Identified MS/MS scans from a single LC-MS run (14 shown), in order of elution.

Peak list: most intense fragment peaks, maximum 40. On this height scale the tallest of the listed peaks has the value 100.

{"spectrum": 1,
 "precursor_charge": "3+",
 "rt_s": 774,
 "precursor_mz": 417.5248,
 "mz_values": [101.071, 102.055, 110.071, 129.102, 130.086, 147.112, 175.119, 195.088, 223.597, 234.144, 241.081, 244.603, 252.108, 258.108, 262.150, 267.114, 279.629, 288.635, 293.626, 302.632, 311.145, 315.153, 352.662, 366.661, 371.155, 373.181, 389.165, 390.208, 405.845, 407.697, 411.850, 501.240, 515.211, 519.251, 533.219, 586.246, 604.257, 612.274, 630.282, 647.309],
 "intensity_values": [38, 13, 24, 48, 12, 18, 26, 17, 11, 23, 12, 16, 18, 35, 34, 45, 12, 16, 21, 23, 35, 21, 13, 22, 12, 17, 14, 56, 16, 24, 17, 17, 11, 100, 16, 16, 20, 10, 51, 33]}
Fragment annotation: imm(Q) at 101.071; imm(E) at 102.055; imm(H) at 110.071; y1 at 175.119; b3++ at 195.088; b4++ at 223.597; b2 at 252.108; b5-H2O++ at 258.108; y2 at 262.150; b5++ at 267.114; b6-H2O++ at 293.626; b6++ at 302.632; y5-H2O++ at 315.153; b7++ at 366.661; b3-H2O at 371.155; y3-NH3 at 373.181; b3 at 389.165; y3 at 390.208; parent-NH3+++ at 411.850; y4-H2O at 501.240; b5-H2O at 515.211; y4 at 519.251; b5 at 533.219; b6-H2O at 586.246; b6 at 604.257; y5-NH3 at 630.282; y5 at 647.309
Best hit: NHHGSAQEQSR (confidence 98%)
Formula: C48H75N21O19
Calculated mass: 1249.5548 Da
Species: Homo sapiens

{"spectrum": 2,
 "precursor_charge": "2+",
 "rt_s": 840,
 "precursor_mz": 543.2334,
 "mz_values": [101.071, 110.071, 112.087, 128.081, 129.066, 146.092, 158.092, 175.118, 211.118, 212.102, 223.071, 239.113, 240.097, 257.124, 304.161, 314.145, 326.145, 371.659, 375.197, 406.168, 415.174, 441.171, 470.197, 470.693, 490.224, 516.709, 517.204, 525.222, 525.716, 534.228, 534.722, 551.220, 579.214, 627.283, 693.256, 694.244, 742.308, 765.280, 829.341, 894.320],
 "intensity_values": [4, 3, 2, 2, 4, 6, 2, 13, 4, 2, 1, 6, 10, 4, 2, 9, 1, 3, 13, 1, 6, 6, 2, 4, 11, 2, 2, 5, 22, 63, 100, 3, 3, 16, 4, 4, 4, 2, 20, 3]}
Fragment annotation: a1 at 101.071; imm(H) at 110.071; imm(R-NH3) at 112.087; y1-NH3 at 158.092; y1 at 175.118; b2-H2O at 239.113; b2-NH3 at 240.097; b2 at 257.124; y2 at 304.161; y5++ at 314.145; b3-H2O at 326.145; y6++ at 371.659; y3 at 375.197; y7-H2O++ at 406.168; y7++ at 415.174; b4-H2O at 441.171; y8-H2O++ at 470.197; y8-NH3++ at 470.693; y4 at 490.224; parent-H2O++ at 534.228; parent-NH3++ at 534.722; b5-NH3 at 579.214; y5 at 627.283; b6-H2O at 693.256; b6-NH3 at 694.244; y6 at 742.308; b7-NH3 at 765.280; y7 at 829.341; b8-NH3 at 894.320
Best hit: QQSDHDAER (confidence 99%)
Formula: C41H64N16O19
Calculated mass: 1084.4534 Da
Species: Homo sapiens

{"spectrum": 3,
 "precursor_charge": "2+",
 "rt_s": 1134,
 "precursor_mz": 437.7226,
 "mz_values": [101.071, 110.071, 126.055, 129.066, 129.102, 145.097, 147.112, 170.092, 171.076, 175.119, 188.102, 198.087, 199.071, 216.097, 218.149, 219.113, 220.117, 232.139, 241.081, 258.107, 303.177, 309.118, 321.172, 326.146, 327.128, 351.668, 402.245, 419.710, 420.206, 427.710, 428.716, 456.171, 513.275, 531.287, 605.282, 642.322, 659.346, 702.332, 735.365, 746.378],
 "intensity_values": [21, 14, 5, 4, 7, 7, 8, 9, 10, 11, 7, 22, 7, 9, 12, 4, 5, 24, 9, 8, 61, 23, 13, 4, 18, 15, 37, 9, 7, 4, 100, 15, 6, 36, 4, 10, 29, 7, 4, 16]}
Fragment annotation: a1 at 101.071; internal-AG at 129.066; y1 at 175.119; a2 at 188.102; b2-H2O at 198.087; b2-NH3 at 199.071; b2 at 216.097; y2 at 232.139; internal-QE at 258.107; y3 at 303.177; y6-H2O++ at 321.172; b3-H2O at 326.146; b3-NH3 at 327.128; y4 at 402.245; parent-H2O++ at 428.716; b4-NH3 at 456.171; y5-H2O at 513.275; y5 at 531.287; y6-NH3 at 642.322; y6 at 659.346; y7 at 746.378
Best hit: QSQEVAGR (confidence 99%)
Formula: C34H59N13O14
Calculated mass: 873.4304 Da
Species: Homo sapiens

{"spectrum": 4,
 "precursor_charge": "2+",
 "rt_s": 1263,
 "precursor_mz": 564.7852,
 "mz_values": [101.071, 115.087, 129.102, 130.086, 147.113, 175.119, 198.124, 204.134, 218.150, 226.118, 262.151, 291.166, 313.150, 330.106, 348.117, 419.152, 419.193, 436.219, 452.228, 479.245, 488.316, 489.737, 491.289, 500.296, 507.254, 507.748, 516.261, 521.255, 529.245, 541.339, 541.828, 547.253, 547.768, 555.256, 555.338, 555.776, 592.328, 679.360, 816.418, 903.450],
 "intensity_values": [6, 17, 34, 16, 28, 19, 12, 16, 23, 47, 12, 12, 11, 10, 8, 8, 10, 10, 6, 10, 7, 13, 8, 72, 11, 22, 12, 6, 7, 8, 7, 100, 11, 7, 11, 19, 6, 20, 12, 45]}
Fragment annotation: imm(Q) at 101.071; y1-H2O at 129.102; y1-NH3 at 130.086; y1 at 147.113; a2 at 198.124; y2 at 204.134; b2 at 226.118; y3 at 291.166; b3 at 313.150; y9++ at 452.228; y5 at 479.245; y10-H2O++ at 507.254; y10-NH3++ at 507.748; y10++ at 516.261; parent-H2O++ at 555.776; y6 at 592.328; y7 at 679.360; y8 at 816.418; y9 at 903.450
Best hit: PQSHSLSTSGK (confidence 99%)
Formula: C46H77N15O18
Calculated mass: 1127.5571 Da
Species: Homo sapiens

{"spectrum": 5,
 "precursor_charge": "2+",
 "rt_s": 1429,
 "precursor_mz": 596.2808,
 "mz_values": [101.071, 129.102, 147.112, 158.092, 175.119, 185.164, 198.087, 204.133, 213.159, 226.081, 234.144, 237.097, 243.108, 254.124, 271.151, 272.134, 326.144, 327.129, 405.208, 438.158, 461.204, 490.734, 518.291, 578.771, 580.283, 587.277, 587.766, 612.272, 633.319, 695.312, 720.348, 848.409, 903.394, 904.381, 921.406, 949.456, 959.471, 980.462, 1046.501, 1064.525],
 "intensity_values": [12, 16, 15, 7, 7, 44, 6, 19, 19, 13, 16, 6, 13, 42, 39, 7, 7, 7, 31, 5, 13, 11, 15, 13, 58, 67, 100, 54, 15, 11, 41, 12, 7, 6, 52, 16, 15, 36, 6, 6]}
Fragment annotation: a1 at 101.071; y1-H2O at 129.102; y1 at 147.112; y2 at 204.133; b2-NH3 at 226.081; b2 at 243.108; b3-H2O at 326.144; b3-NH3 at 327.129; y5 at 405.208; y6 at 518.291; parent-H2O++ at 587.277; parent-NH3++ at 587.766; y7 at 633.319; y8 at 720.348; y9 at 848.409; y10 at 949.456
Best hit: QNTQSDIGGSGK (confidence 90%)
Formula: C46H78N16O21
Calculated mass: 1190.5527 Da
Species: Homo sapiens

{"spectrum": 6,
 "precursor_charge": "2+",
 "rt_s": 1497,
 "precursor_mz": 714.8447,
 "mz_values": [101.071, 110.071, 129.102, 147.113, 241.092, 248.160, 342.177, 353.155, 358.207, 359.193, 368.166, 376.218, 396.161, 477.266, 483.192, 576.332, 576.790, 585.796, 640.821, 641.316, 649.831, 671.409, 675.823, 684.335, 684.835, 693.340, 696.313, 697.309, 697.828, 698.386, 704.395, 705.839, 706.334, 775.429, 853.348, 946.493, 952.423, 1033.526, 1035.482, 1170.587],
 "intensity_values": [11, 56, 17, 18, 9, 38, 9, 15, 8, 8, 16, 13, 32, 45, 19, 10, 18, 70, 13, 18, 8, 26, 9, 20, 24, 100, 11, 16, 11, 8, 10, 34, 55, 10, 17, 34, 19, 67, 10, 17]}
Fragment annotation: imm(Q) at 101.071; imm(H) at 110.071; y1-H2O at 129.102; y1 at 147.113; b2-H2O at 241.092; y2 at 248.160; internal-QHS at 353.155; y3-H2O at 358.207; y3-NH3 at 359.193; a3 at 368.166; y3 at 376.218; b3 at 396.161; y4 at 477.266; b4 at 483.192; y5 at 576.332; y11-H2O++ at 576.790; y11++ at 585.796; y12-H2O++ at 640.821; y12-NH3++ at 641.316; y12++ at 649.831; y6 at 704.395; parent-H2O++ at 705.839; parent-NH3++ at 706.334; y7 at 775.429; b8 at 853.348; y9 at 946.493; b9 at 952.423; y10 at 1033.526; y11 at 1170.587
Best hit: (carb)-SQHSGNAQVTQTK (confidence 99%)
Formula: C56H93N21O23
Calculated mass: 1427.6753 Da
Species: Homo sapiens

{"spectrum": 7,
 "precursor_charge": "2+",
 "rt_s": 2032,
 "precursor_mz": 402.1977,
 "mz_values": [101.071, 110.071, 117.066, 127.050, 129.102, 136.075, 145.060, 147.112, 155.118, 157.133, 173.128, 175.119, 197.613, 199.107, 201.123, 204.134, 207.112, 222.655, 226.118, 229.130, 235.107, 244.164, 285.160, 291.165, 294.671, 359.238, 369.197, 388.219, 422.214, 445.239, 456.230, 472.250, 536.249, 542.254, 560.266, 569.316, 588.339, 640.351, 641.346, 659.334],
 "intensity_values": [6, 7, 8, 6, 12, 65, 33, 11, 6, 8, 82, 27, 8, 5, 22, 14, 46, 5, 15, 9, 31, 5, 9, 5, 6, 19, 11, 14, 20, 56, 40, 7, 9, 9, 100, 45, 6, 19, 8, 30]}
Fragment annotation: a1 at 117.066; y1-H2O at 129.102; b1 at 145.060; y1 at 147.112; y2 at 204.134; b2-H2O at 226.118; y3 at 291.165; y4 at 388.219; y5 at 445.239; y6-H2O at 542.254; y6 at 560.266; y7 at 659.334
Best hit: (carb)-TVDGPSGK (confidence 99%)
Formula: C32H54N10O14
Calculated mass: 802.3821 Da
Species: Homo sapiens

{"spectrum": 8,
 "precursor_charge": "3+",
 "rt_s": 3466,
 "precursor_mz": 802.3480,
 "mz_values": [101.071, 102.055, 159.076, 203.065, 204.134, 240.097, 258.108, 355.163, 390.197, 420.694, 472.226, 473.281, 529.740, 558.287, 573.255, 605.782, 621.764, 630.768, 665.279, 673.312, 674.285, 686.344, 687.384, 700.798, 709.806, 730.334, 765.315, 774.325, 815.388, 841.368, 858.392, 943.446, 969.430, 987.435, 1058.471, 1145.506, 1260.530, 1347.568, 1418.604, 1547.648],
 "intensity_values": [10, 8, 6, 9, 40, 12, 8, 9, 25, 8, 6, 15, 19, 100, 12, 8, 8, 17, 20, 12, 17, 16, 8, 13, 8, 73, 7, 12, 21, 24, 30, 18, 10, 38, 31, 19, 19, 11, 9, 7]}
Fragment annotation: imm(Q) at 101.071; imm(E) at 102.055; internal-SA at 159.076; internal-DS at 203.065; y2 at 204.134; internal-EQ-H2O at 240.097; internal-EQ at 258.108; internal-PAGE at 355.163; y4 at 390.197; y9-H2O++ at 420.694; b8++ at 472.226; b9++ at 529.740; y6 at 558.287; b10++ at 573.255; b11-H2O++ at 621.764; b11++ at 630.768; b12-H2O++ at 665.279; y7 at 673.312; b12++ at 674.285; b6 at 686.344; b13-H2O++ at 700.798; b13++ at 709.806; y8 at 730.334; b14-H2O++ at 765.315; b14++ at 774.325; b7 at 815.388; y9-NH3 at 841.368; y9 at 858.392; b8 at 943.446; y10-H2O at 969.430; y10 at 987.435; b9 at 1058.471; b10 at 1145.506; b11 at 1260.530; b12 at 1347.568; b13 at 1418.604; b14 at 1547.648
Best hit: LGRETEEQDSDSAEQGDPAGEGK (confidence 99%)
Formula: C94H149N29O45
Calculated mass: 2404.0262 Da
Species: Homo sapiens

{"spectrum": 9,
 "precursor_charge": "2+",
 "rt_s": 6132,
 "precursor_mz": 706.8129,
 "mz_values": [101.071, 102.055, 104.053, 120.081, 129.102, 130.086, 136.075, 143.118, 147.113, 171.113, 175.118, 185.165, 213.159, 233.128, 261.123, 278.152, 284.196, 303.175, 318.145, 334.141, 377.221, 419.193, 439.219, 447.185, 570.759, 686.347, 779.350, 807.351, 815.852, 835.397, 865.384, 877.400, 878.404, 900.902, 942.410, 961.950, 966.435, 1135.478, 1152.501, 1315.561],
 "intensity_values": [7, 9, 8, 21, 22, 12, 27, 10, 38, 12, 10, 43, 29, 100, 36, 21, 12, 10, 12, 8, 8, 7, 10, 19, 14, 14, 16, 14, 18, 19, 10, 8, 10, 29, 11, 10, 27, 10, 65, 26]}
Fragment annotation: imm(Q) at 101.071; imm(E) at 102.055; imm(M) at 104.053; y1-H2O at 129.102; y1-NH3 at 130.086; imm(Y) at 136.075; y1 at 147.113; a2 at 233.128; b2 at 261.123; y2 at 278.152; b3 at 318.145; y3 at 377.221; a4 at 419.193; b4 at 447.185; y7 at 835.397; y8 at 966.435; b10 at 1135.478; y10 at 1152.501; y11 at 1315.561
Best hit: PYGEMSNQEVMK (confidence 99%)
Formula: C59H93N15O21S2
Calculated mass: 1411.6112 Da
Species: Homo sapiens

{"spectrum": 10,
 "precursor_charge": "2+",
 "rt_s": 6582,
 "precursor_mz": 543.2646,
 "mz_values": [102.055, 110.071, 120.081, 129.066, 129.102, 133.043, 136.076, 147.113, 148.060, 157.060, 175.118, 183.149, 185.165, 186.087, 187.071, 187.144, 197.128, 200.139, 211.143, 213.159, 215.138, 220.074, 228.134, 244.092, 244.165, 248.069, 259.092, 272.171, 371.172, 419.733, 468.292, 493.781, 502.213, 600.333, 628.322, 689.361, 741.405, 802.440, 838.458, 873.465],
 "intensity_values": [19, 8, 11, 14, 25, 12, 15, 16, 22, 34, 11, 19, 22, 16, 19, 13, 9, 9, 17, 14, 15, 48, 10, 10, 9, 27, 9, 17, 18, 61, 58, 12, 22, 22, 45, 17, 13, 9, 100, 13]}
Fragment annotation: a1 at 133.043; y1 at 175.118; internal-PL-CO at 183.149; internal-PV at 197.128; internal-PL at 211.143; a2 at 220.074; b2 at 248.069; y2 at 272.171; internal-PLC(cam) at 371.172; y7++ at 419.733; y4 at 468.292; y5 at 628.322; y6 at 741.405; y7 at 838.458
Best hit: C(cam)SPLC(cam)PVPR (confidence 99%)
Formula: C45H76N14O13S2
Calculated mass: 1084.5158 Da
Species: Homo sapiens

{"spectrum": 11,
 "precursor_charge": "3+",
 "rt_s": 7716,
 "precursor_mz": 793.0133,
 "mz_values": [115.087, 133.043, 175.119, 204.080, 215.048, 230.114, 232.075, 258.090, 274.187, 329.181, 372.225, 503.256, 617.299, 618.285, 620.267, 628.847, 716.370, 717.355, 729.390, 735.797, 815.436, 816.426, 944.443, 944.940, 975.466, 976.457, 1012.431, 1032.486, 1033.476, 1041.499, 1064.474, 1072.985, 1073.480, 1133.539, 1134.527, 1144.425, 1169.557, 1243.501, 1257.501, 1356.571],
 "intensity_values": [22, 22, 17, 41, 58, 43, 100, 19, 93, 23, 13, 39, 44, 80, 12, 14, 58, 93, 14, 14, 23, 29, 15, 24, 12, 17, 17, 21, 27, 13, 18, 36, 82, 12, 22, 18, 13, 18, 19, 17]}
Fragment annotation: imm(C(cam)) at 133.043; y1 at 175.119; a2 at 204.080; internal-ATG at 230.114; b2 at 232.075; internal-C(cam)P at 258.090; y2 at 274.187; y5 at 503.256; y6 at 617.299; y7 at 716.370; y8 at 815.436; y18++ at 944.443; y18++ 13C at 944.940; y9 at 975.466; y10 at 1032.486; y20-NH3++ at 1064.474; y20++ at 1072.985; y20++ 13C at 1073.480; y11 at 1133.539; b11 at 1243.501
Best hit: AC(cam)PC(cam)PHTNSFATGC(cam)VVNGGDVR isolated at M+1 (confidence 85%)
Formula: C96H150N32O33S3
Calculated mass: 2375.0205 Da
Species: Homo sapiens

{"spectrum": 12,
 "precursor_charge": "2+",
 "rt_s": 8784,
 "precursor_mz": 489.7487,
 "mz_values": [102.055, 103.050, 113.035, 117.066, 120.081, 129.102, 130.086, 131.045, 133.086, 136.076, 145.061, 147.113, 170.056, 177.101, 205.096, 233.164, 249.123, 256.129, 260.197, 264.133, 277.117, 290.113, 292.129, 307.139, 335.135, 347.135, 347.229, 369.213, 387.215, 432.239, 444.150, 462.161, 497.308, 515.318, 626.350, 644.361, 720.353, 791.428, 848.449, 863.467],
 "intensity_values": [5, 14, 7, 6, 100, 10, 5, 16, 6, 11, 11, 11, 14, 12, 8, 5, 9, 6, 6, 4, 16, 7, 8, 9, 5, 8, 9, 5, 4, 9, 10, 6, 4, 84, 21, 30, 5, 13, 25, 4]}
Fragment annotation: imm(E) at 102.055; a1 at 103.050; imm(F) at 120.081; y1-H2O at 129.102; y1-NH3 at 130.086; b1 at 131.045; y1 at 147.113; b2-H2O at 170.056; internal-GF-CO at 177.101; internal-GF at 205.096; internal-FE-CO at 249.123; internal-PAS at 256.129; y2 at 260.197; internal-FE at 277.117; a3 at 307.139; b3 at 335.135; y3 at 347.229; internal-PASL at 369.213; y7-H2O++ at 387.215; y5-H2O at 497.308; y5 at 515.318; y6-H2O at 626.350; y6 at 644.361; y7 at 791.428; y8 at 848.449
Best hit: (carb)-SGFEPASLK (confidence 99%)
Formula: C43H67N11O15
Calculated mass: 977.4818 Da
Species: Homo sapiens

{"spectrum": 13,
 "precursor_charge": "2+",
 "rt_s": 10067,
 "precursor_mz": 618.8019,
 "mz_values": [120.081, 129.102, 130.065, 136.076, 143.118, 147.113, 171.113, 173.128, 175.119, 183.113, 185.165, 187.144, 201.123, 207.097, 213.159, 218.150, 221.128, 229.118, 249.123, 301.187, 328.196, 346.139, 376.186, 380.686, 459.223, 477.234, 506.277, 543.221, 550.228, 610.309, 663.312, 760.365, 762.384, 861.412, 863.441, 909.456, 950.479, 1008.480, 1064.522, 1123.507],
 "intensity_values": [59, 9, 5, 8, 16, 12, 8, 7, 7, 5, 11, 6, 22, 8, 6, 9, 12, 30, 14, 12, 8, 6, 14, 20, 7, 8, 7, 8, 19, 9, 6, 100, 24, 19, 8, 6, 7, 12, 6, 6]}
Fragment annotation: imm(F) at 120.081; y1-H2O at 129.102; internal-IG-CO at 143.118; y1 at 147.113; internal-IG at 171.113; a2 at 201.123; y2 at 218.150; internal-FT-CO at 221.128; b2 at 229.118; internal-FT at 249.123; b3 at 376.186; y7++ at 380.686; b4-H2O at 459.223; b4 at 477.234; internal-PIGC(cam)D at 543.221; y5 at 550.228; y6 at 663.312; y7 at 760.365; y8 at 861.412; y9 at 1008.480; y10 at 1123.507
Best hit: LDFTPIGC(cam)DAK (confidence 99%)
Formula: C54H85N13O18S
Calculated mass: 1235.5856 Da
Species: Homo sapiens

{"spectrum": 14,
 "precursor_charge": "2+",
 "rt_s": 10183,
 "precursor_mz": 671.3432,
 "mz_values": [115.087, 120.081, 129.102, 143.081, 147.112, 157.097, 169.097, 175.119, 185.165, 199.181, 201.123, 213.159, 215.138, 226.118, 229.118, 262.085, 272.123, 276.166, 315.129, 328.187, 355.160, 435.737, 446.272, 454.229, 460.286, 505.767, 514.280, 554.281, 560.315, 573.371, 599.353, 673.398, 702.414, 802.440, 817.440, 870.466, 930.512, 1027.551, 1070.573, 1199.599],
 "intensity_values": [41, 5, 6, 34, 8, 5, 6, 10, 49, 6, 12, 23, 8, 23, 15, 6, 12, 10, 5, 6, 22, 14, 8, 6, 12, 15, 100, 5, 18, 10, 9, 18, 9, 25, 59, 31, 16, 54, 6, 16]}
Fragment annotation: a1 at 115.087; b1 at 143.081; y1 at 175.119; internal-IT at 215.138; internal-PQ at 226.118; y2 at 276.166; b3 at 315.129; internal-PQE at 355.160; y4 at 446.272; y9-NH3++ at 505.767; y9++ at 514.280; y5 at 560.315; y6 at 673.398; y7 at 802.440; y9 at 1027.551; y11 at 1199.599
Best hit: (carb)-VGDPQELNGITR (confidence 99%)
Formula: C55H92N18O21
Calculated mass: 1340.6684 Da
Species: Homo sapiens

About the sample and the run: The sample analysed here came from Homo sapiens. Sample conditions: material: primary fallopian tube epithelial cells. Proteins were proteolysed with trypsin. Fragmentation technique: HCD.